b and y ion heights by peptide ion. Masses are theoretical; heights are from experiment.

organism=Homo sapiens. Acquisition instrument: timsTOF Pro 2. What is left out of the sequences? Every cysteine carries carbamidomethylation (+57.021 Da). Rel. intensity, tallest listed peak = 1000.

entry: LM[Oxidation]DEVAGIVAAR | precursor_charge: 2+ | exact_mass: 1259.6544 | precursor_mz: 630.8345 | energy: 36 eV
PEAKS
(261.127, 491) <b2>
(317.193, 570) <y3>
(376.154, 460) <b3>
(416.262, 675) <y4>
(505.196, 632) <b4>
(529.346, 160) <y5>
(586.367, 399) <y6>
(604.265, 792) <b5>
(657.404, 1000) <y7>
(675.302, 209) <b6>
(732.323, 344) <b7>
(756.473, 620) <y8>
(885.515, 344) <y9>
(1000.542, 399) <y10>
//

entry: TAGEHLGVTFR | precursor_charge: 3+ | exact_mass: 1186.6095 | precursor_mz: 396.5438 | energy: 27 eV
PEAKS
(305.153, 369) <b6++>
(415.238, 207) <y7++>
(423.235, 129) <y3>
(508.270, 475) <y9++>
(522.303, 346) <y4>
(543.788, 352) <y10++>
(579.325, 1000) <y5>
(666.321, 391) <b7>
(692.409, 721) <y6>
(829.468, 341) <y7>
(958.510, 687) <y8>
//

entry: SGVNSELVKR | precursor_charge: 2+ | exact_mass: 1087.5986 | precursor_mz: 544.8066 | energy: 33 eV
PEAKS
(244.129, 283) <b3>
(303.214, 218) <y2>
(358.172, 351) <b4>
(402.282, 324) <y3>
(515.366, 454) <y4>
(574.247, 150) <b6>
(644.409, 416) <y5>
(687.331, 71) <b7>
(731.441, 1000) <y6>
(845.484, 870) <y7>
(944.552, 106) <y8>
(1001.574, 109) <y9>
//

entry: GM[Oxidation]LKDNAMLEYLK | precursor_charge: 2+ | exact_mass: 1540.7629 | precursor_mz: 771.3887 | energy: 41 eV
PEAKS
(260.197, 665) <y2>
(318.148, 607) <b3>
(423.260, 443) <y3>
(446.243, 449) <b4>
(552.303, 234) <y4>
(561.270, 272) <b5>
(665.387, 430) <y5>
(746.350, 513) <b7>
(796.427, 405) <y6>
(867.464, 1000) <y7>
(877.391, 152) <b8>
(990.475, 361) <b9>
(1096.534, 519) <y9>
(1119.517, 335) <b10>
(1224.629, 196) <y10>
//

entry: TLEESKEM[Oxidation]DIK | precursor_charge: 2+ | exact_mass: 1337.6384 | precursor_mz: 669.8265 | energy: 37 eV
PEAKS
(344.182, 915) <b3>
(651.302, 542) <y5>
(688.351, 848) <b6>
(779.397, 1000) <y6>
(866.429, 915) <y7>
(995.471, 796) <y8>
(1079.456, 763) <b9>
(1124.514, 915) <y9>
//

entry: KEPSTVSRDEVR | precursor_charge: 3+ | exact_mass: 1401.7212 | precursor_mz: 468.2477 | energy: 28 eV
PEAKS
(274.187, 197) <y2>
(481.257, 272) <y8++>
(518.257, 307) <y4>
(524.773, 263) <y9++>
(543.277, 368) <b5>
(573.299, 1000) <y10++>
(637.820, 504) <y11++>
(860.458, 175) <y7>
//

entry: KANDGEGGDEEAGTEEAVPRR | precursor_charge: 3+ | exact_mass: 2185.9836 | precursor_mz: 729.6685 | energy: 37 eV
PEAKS
(314.182, 693) <b3>
(428.273, 489) <y3>
(429.209, 511) <b4>
(486.231, 431) <b5>
(543.289, 730) <y10++>
(598.378, 409) <y5>
(615.273, 380) <b6>
(672.331, 803) <y12++>
(729.316, 66) <b8>
(729.845, 321) <y13++>
(730.792, 569) <b15++>
(786.866, 365) <y15++>
(844.343, 577) <b9>
(879.898, 825) <y17++>
(937.412, 1000) <y18++>
(957.511, 314) <y8>
(994.433, 591) <y19++>
(1029.952, 409) <y20++>
//

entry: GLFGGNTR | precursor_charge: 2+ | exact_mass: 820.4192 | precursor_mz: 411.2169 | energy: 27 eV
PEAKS
(276.167, 206) <y2>
(390.210, 163) <y3>
(447.231, 300) <y4>
(504.252, 899) <y5>
(651.321, 1000) <y6>
//

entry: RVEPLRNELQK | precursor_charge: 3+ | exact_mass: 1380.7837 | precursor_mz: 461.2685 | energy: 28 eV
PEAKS
(275.171, 286) <y2>
(376.232, 332) <b6++>
(385.219, 303) <b3>
(388.255, 239) <y3>
(433.254, 382) <b7++>
(482.272, 261) <b4>
(497.775, 896) <b8++>
(499.293, 336) <y8++>
(554.317, 236) <b9++>
(563.814, 268) <y9++>
(595.356, 179) <b5>
(613.349, 332) <y10++>
(618.346, 1000) <b10++>
(631.341, 218) <y5>
(997.579, 75) <y8>
//

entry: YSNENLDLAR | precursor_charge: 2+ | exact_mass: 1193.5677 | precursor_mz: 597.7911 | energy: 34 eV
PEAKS
(251.103, 749) <b2>
(359.240, 647) <y3>
(365.146, 330) <b3>
(474.267, 1000) <y4>
(494.188, 370) <b4>
(587.351, 353) <y5>
(608.231, 216) <b5>
(701.394, 749) <y6>
(721.315, 353) <b6>
(830.437, 427) <y7>
(836.342, 251) <b7>
(944.480, 423) <y8>
(949.426, 93) <b8>
(1031.512, 560) <y9>
//

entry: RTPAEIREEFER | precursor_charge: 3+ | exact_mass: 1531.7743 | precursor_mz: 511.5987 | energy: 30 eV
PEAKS
(304.162, 346) <y2>
(412.741, 932) <b7++>
(451.230, 624) <y3>
(489.754, 571) <y7++>
(554.275, 564) <y8++>
(555.289, 1000) <b5>
(580.273, 271) <y4>
(615.317, 549) <b10++>
(638.320, 549) <y10++>
(668.373, 571) <b6>
(679.839, 451) <b11++>
(688.844, 744) <y11++>
(709.315, 564) <y5>
//